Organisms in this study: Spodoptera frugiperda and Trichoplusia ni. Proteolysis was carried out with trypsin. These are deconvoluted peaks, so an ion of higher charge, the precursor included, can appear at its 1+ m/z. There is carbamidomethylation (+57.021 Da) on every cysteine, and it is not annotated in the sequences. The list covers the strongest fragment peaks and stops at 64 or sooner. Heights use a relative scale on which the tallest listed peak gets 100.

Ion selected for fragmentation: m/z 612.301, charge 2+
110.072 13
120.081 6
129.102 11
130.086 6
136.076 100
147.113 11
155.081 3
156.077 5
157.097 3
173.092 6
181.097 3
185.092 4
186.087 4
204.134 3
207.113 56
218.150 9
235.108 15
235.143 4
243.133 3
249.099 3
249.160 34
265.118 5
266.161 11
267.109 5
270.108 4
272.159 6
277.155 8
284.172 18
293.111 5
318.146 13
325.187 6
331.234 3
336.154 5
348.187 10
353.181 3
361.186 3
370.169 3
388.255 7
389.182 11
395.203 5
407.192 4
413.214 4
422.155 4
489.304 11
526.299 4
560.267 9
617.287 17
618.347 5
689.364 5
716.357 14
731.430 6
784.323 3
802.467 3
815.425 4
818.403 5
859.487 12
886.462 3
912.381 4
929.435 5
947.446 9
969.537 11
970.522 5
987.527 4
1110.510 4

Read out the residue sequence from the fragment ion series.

Precursor m/z 612.301, charge 2+, neutral mass 1222.587 Da.

y series | from C-terminus | start H2O + H+ (19.018):
y1 147.113: +128.095 = K
y2 284.172: +137.059 = H
y3 413.214: +129.042 = E
y4 526.299: +113.085 = L/I
y5 689.364: +163.065 = Y
y6 818.403: +129.039 = E
y7 947.446: +129.043 = E
y8 1110.510: +163.064 = Y
Between the last y ion and the whole peptide (MH+): 113.08 = L/I

The assignment is LYEEYLEHK, and calculation gives its mass as 1222.587 Da. The mass differences alone cannot distinguish L from I.

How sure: 99%
Labelled peaks:
  147.113 y1 +K
  284.172 y2 +H
  413.214 y3 +E
  526.299 y4 +L
  689.364 y5 +Y
  818.403 y6 +E
  947.446 y7 +E
  1110.510 y8 +Y
  277.155 b2 +LY
  129.102 y1-H2O
  130.086 y1-NH3
  266.161 y2-H2O
  395.203 y3-H2O
  929.435 y7-H2O
  249.160 a2
  422.155 int. YEE
  110.072 imm H
  136.076 imm Y